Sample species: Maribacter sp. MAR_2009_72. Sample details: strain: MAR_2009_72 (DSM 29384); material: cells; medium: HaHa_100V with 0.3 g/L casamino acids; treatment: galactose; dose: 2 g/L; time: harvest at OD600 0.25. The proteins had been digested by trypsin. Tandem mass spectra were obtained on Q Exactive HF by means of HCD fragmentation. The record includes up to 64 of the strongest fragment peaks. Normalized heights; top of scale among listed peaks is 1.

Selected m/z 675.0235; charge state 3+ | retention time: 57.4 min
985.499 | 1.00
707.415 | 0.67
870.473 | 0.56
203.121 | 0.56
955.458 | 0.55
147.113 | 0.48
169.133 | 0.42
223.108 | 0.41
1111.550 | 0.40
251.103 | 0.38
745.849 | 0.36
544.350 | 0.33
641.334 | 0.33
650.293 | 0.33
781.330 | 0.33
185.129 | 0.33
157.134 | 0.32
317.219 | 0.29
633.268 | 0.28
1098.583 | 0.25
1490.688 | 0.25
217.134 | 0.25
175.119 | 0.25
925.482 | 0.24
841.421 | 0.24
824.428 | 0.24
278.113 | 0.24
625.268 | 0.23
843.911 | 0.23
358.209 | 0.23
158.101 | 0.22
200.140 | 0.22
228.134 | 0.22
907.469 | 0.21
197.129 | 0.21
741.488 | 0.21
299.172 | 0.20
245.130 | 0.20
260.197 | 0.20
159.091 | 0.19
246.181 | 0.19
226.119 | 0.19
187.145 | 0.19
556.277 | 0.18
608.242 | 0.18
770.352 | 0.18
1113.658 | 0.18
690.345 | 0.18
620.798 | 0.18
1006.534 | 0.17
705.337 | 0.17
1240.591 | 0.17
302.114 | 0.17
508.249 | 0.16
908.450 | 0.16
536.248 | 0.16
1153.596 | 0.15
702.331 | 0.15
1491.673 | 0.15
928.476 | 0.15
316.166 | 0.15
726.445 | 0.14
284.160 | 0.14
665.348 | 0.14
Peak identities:
m/z 147.113: y1
m/z 246.181: y2
m/z 317.219: y3
m/z 544.350: y5
m/z 707.415: y6
m/z 870.473: y7
m/z 985.499: y8
m/z 1098.583: y9
m/z 185.129: b2
m/z 299.172: b3
m/z 824.428: b7
m/z 925.482: b8
m/z 1153.596: b10
m/z 907.469: b8-H2O
m/z 908.450: b8-NH3
m/z 157.134: a2
Best candidate: IANKFSYTLDYYNIAVK
Reliability: very strong
Formula: C96H143N21O27
Calculated mass: 2022.0462 Da
Precursor mass error: +1.2 ppm
Share of listed intensity explained: 33%
Bonds covered: 11 of 16
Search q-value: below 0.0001
Precursor neutral mass: 2022.049 Da